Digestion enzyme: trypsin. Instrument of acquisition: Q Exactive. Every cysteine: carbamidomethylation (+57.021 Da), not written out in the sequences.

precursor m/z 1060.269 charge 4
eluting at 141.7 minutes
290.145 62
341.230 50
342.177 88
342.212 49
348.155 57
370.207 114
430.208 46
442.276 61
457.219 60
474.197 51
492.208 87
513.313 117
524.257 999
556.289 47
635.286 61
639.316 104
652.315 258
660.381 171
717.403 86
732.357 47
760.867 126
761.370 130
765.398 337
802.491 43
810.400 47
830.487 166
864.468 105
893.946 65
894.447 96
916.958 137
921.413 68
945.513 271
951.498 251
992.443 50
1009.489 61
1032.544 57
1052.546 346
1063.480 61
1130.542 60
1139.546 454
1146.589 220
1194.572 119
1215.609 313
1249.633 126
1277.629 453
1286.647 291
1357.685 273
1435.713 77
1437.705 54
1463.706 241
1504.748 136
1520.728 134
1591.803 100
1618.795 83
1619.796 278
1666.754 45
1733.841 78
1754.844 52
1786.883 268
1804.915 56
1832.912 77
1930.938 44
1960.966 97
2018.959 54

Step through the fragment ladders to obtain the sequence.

The precursor m/z of 1060.269 at charge 4+ translates to a neutral mass of 4237.047 Da.

With water plus a proton (19.018) as the starting point, the y ladder from the C-terminus reads:
y2 290.145: +271.127 = a gap that could be D + R
y4 524.257: +234.112 = a gap that could be A + Y, or F + S, or H + P
y5 652.315: +128.058 = Q
y6 765.398: +113.083 = L/I
y7 864.468: +99.070 = V
y8 951.498: +87.030 = S
y9 1052.546: +101.048 = T
y10 1215.609: +163.063 = Y
y11 1286.647: +71.038 = A
y12 1357.685: +71.038 = A
y13 1504.748: +147.063 = F
y14 1618.795: +114.047 = N
y16 1786.883: +168.088 = a gap that could be A + P
y18 1930.938: +144.055 = a gap that could be G + S
From the last y ion to the intact peptide (MH+): 2307.12 = residues left unassigned

b-ion ladder, read starting at the N-terminus, from a single proton (1.007):
b ion 341.230: +340.223 = residues left unassigned
b ion 442.276: +101.046 = T
b ion 513.313: +71.037 = A
b ion 660.381: +147.068 = F
b ion 717.403: +57.022 = G
b ion 830.487: +113.084 = L/I
b ion 945.513: +115.026 = D
b ion 1032.544: +87.031 = S
b ion 1146.589: +114.045 = N
b ion 1277.629: +131.040 = M
b ion 1463.706: +186.077 = W
b ion 1520.728: +57.022 = G
b ion 1619.796: +99.068 = V
b ion 1733.841: +114.045 = N
b ion 1832.912: +99.071 = V
b ion 1960.966: +128.054 = Q

b 1960.966 plus y 1930.938 differs from the neutral mass plus two protons by 347.16 = residues left unassigned

Together the steps give (340.223 Da)TAFGLDSNMWGVNVQ(347.16 Da)(144.055 Da)(168.088 Da)NFAAYTSVLQ(234.112 Da)(271.127 Da), with each open stretch written as its mass. L stands for leucine or isoleucine, which have the same mass.

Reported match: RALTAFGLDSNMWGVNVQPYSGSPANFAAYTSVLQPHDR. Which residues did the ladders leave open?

- RAL: calculated 340.222, observed 340.223
- PYS: calculated 347.148, observed 347.16
- GS: calculated 144.053, observed 144.055
- PA: calculated 168.090, observed 168.088
- PH: calculated 234.112, observed 234.112
- DR: calculated 271.128, observed 271.127
Total: 4237.044 Da calculated, 4237.047 Da from the precursor.

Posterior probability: 99%
Fragment ions: 290.145 (y2), 524.257 (y4), 652.315 (y5), 765.398 (y6), 864.468 (y7), 951.498 (y8), 1052.546 (y9), 1215.609 (y10), 1286.647 (y11), 1357.685 (y12), 1504.748 (y13), 1618.795 (y14), 1786.883 (y16), 893.946 (y16^2), 1930.938 (y18), 1009.489 (y19^2), 1139.546 (y21^2), 341.230 (b3), 442.276 (b4), 513.313 (b5), 660.381 (b6), 717.403 (b7), 830.487 (b8), 945.513 (b9), 1032.544 (b10), 1146.589 (b11), 1277.629 (b12), 639.316 (b12^2), 1463.706 (b13), 732.357 (b13^2), 1520.728 (b14), 760.867 (b14^2), 1619.796 (b15), 810.400 (b15^2), 1733.841 (b16), 1832.912 (b17), 916.958 (b17^2), 1960.966 (b18), 635.286 (y5-17), 1130.542 (y21-18^2), 1194.572 (y22-18^2), 802.491 (a8), 1249.633 (a12), 1435.713 (a13), 1591.803 (a15), 1804.915 (a17), 342.177 (int NVQ), 348.155 (int PYS), 370.207 (int GVNV), 430.208 (int PANF), 457.219 (int WGVN), 492.208 (int PYSGS), 761.370 (b14^2+i), 894.447 (y16^2+i)